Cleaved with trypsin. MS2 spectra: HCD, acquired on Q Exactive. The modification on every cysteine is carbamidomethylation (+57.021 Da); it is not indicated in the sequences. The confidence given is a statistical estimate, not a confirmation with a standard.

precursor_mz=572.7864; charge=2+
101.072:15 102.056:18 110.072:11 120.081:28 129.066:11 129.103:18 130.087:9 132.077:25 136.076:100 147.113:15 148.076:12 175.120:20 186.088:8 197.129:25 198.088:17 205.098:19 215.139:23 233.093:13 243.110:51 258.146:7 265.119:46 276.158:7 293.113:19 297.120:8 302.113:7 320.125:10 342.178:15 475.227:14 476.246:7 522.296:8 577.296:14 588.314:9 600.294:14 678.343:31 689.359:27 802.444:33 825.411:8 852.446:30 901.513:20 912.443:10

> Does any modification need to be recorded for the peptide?
The answer is no.

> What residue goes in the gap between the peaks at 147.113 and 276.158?
The spacing comes out at 129.045. That corresponds to glutamate (E), residue mass 129.043.

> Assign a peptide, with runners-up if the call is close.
{"YETTQFVEK": "fairly confident, 95%"}

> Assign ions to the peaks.
101.072 Q immonium | 102.056 E immonium | 120.081 F immonium | 129.103 y_1-H2O | 130.087 y_1-NH3 | 136.076 Y immonium | 147.113 y_1 | 258.146 y_2-H2O | 265.119 a_2 | 276.158 y_2 | 293.113 b_2 | 522.296 y_4 | 852.446 y_7

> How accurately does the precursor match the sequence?
+11.7 ppm, based on a calculated m/z of 572.7797.

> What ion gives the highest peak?
Identity of m/z 136.076: Y immonium - the immonium ion of tyrosine.

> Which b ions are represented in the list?
b2.

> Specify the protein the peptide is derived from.
Unconventional myosin-VI (MYO6, Q9UM54), residues 588 to 596.